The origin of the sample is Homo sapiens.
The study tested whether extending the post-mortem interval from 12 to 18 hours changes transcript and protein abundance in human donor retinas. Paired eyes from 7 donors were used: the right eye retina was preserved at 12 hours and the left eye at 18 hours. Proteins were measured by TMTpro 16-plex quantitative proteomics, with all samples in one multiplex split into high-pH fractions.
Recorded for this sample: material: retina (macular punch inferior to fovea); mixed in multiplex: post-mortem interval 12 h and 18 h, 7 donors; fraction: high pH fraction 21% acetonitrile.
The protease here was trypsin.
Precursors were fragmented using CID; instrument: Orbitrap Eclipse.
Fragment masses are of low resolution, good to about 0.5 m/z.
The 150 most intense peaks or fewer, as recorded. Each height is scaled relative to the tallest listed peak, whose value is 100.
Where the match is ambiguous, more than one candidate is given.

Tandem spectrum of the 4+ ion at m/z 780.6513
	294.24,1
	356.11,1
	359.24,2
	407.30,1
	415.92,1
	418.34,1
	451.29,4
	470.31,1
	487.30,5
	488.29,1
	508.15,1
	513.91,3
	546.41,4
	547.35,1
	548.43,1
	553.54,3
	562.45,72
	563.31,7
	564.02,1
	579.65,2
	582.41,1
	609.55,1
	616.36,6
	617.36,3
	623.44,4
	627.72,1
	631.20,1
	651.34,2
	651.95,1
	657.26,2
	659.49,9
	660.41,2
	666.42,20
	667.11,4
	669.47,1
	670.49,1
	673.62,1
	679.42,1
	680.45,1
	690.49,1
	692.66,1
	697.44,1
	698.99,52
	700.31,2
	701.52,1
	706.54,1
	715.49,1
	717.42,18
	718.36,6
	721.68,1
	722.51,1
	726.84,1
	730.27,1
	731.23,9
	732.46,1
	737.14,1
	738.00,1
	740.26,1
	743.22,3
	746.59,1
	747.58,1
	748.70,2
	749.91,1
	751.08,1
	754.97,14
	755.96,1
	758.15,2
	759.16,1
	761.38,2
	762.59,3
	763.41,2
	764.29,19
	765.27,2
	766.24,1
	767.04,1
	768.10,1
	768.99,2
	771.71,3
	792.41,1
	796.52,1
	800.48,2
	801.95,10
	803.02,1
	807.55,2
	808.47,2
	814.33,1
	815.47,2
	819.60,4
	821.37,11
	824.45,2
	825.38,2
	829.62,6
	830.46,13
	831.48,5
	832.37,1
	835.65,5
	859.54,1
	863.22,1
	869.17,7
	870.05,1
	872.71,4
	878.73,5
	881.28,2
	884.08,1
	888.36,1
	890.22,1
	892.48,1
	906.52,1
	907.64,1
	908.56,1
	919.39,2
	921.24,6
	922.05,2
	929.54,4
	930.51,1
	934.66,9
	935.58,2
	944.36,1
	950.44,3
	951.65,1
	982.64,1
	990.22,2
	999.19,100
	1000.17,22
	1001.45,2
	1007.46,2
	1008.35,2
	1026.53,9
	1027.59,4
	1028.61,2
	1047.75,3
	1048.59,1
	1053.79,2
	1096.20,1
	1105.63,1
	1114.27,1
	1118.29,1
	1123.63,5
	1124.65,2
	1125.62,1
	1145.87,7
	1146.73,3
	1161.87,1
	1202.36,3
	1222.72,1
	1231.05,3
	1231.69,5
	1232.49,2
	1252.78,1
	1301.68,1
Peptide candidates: {"[+304.2071]-IQIPEEYEGHHVMEPPVITEQSPR": "99%"}
Modifications: a TMTpro tag on the N-terminus; Precursor mass error: +1.4 ppm; Cleavages seen: 12 of 23; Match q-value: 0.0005; Protein: Neural cell adhesion molecule L1 (L1CAM, P32004); Residues: 20-43; Specificity: one end was not made by the enzyme; Order not fixed by the main ion series: I1-Q2, P4-H11, Q21-R24
Identified fragments: y4 = 487.30, y4 13C = 488.29, y9++ = 513.91, b2 = 546.41, b2 13C = 547.35, y10++ = 562.45, y5 = 616.36, y5 13C = 617.36, b3 = 659.49, b3 13C = 660.41, b14+++ = 666.42, b15+++ = 698.99, y6 = 717.42, y6 13C = 718.36, b16+++ = 731.23, b17+++ = 764.29, b11++ = 819.60, y21+++ = 821.37, y7 = 830.46, y7 13C = 831.48, b12++ = 869.17, y8 = 929.54, y8 13C = 930.51, b13++ = 934.66, b14++ = 999.19, y9 = 1026.53, y9 13C = 1027.59, b15++ = 1047.75, y10 = 1123.63, y10 13C = 1124.65, b18++ = 1202.36, y21++ = 1231.05